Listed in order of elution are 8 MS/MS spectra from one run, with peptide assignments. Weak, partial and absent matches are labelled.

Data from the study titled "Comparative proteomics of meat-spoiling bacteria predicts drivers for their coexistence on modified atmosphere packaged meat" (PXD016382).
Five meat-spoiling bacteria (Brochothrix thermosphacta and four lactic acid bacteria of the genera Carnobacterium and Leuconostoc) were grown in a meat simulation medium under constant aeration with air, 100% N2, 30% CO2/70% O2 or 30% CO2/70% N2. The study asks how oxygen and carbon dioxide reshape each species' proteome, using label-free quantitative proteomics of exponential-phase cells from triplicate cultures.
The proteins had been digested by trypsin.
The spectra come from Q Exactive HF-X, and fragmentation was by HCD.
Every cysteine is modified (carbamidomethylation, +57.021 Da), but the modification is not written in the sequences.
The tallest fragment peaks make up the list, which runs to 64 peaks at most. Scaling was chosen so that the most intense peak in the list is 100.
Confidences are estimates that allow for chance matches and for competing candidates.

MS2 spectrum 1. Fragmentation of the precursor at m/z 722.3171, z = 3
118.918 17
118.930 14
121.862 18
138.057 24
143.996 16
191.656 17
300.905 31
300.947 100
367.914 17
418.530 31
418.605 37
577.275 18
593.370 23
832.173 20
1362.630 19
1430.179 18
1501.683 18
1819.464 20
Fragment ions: none made
Peptide call: not identified

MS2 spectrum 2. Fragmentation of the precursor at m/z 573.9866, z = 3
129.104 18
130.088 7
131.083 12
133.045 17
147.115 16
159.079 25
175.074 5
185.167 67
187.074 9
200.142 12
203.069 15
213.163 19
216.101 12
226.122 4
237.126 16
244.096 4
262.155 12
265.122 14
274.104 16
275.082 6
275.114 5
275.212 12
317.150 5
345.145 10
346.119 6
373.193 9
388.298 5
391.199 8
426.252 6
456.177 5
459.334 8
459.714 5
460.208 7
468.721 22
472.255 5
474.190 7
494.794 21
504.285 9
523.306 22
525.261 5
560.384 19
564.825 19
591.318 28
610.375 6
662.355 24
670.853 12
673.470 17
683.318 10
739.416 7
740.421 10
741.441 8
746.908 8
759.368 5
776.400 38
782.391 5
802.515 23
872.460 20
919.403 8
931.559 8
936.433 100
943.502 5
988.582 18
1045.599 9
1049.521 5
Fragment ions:
mz,ion
683.32,y7
782.39,y8 +V
746.91,y14++
200.14,a2
Peptide call: NLTDRKPIVSGSGYGR
Certainty: 55%
Other candidates: none found

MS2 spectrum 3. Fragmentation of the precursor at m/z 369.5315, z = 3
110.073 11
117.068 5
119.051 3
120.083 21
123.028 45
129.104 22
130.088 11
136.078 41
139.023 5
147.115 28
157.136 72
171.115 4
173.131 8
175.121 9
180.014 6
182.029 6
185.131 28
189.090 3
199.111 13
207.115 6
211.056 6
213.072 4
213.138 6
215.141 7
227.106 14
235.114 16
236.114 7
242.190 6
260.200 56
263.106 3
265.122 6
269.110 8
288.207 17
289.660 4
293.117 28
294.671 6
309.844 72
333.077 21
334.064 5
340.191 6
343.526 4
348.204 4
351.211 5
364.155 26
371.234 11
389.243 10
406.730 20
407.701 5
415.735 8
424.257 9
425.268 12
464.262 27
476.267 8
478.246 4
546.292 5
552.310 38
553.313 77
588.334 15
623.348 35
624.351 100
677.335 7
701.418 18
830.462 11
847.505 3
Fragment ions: none made
Peptide call: unknown

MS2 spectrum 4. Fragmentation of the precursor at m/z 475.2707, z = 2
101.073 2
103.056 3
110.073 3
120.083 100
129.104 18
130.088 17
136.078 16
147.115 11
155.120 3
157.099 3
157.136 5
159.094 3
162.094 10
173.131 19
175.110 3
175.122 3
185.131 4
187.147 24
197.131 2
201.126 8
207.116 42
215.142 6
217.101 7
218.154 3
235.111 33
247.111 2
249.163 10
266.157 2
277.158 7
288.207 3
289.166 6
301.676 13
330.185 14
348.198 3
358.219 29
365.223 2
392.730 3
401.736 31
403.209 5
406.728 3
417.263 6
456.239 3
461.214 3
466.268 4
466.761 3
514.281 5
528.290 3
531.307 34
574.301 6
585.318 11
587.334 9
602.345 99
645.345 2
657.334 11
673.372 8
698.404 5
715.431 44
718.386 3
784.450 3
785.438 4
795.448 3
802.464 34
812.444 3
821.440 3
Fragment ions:
mz,ion
175.12,y1 +R
289.17,y2 +N
403.21,y3 +N
531.31,y4 +K
266.16,y4++
602.35,y5 +A
301.68,y5++
715.43,y6 +I
358.22,y6++
802.46,y7 +S
401.74,y7++
235.11,b2 +FS
348.20,b3 +I
514.28,y4-NH3
585.32,y5-NH3
698.40,y6-NH3
784.45,y7-H2O
785.44,y7-NH3
392.73,y7-H2O++
217.10,b2-H2O
330.19,b3-H2O
207.12,a2
466.27,p-H2O++
466.76,p-NH3++
157.14,internal IA-CO
173.13,internal SI-CO
185.13,internal IA
201.13,internal SI
120.08,immonium F
Peptide call: FSIAKNNR
Certainty: 75%
Other candidates: none found

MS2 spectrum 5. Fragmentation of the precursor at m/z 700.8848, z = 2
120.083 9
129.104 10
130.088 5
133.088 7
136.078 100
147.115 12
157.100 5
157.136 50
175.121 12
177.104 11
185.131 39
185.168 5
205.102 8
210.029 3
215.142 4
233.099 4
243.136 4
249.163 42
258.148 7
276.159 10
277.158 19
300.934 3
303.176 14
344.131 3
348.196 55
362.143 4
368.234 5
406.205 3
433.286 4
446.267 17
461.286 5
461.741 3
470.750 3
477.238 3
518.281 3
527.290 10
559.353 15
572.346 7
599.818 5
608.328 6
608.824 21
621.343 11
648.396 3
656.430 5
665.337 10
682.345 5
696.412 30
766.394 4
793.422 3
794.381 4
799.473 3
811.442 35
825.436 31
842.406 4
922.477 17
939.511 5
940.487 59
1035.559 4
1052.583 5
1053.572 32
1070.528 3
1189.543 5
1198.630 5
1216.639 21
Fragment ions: none made
Peptide call: unknown

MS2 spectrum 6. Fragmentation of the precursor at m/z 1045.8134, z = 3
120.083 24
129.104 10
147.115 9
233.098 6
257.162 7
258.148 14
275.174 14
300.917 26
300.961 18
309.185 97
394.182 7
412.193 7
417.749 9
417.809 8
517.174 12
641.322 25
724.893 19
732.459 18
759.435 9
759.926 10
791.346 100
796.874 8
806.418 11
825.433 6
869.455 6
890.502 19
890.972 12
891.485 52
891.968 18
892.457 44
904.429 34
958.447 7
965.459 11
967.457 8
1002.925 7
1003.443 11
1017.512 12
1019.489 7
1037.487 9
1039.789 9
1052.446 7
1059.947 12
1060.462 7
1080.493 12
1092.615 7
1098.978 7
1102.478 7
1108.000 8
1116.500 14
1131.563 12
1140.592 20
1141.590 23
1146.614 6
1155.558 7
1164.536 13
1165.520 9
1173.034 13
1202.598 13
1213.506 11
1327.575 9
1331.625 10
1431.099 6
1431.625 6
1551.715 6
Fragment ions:
mz,ion
147.12,y1 +K
275.17,y2 +Q
791.35,y7
904.43,y8 +L
1017.51,y9 +I
1131.56,y10 +N
1202.60,y11 +A
1331.63,y12 +E
1551.72,y14 +GY
1213.51,b10
1327.58,b11 +N
1002.93,b17++
1059.95,b18++ +N
1116.50,b19++ +I
1173.03,b20++ +L
1431.10,b25++
129.10,y1-H2O
257.16,y2-H2O
258.15,y2-NH3
1108.00,b19-NH3++
1164.54,b20-NH3++
233.10,a2
1039.79,p-H2O+++
517.17,internal PCSGD
Peptide call: EMEDQAQHMLNKEGYEANILPCSGDQK
Certainty: 90%
Other candidates: none found
Calculated mass: 3134.3743 Da
Mass error: +14.0 ppm
Explained intensity: 37%

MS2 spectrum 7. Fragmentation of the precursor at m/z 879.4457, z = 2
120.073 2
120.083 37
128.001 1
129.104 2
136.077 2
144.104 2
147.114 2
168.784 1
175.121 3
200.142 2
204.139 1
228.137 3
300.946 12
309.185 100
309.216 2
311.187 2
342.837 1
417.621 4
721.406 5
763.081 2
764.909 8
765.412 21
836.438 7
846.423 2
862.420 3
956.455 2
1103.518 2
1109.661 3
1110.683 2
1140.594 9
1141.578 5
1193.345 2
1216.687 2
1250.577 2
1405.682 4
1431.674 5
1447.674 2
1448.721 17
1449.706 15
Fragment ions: none made
Peptide call: unknown

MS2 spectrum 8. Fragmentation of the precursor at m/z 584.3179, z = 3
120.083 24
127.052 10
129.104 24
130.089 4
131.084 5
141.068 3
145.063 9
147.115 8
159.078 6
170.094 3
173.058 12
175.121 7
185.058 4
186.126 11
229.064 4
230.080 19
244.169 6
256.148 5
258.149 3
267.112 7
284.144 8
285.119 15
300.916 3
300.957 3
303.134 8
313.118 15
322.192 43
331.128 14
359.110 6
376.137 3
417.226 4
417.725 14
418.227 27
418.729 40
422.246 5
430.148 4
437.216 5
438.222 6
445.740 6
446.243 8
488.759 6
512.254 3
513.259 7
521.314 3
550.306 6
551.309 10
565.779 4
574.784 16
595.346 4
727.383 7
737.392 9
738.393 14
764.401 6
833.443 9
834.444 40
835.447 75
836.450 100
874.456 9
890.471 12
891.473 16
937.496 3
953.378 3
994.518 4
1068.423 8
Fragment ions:
mz,ion
147.12,y1 +K
422.25,y3 +FQ
521.31,y4 +V
764.40,y6 +NE
173.06,b2 +GD
727.38,b7
874.46,b8 +F
129.10,y1-H2O
130.09,y1-NH3
145.06,a2
258.15,a3
120.08,immonium F
Peptide call: GDIRDVAFLNEVFQK
Certainty: 90%
Other candidates: none found
Calculated mass: 1749.9050 Da
Mass error: +15.3 ppm
Explained intensity: 14%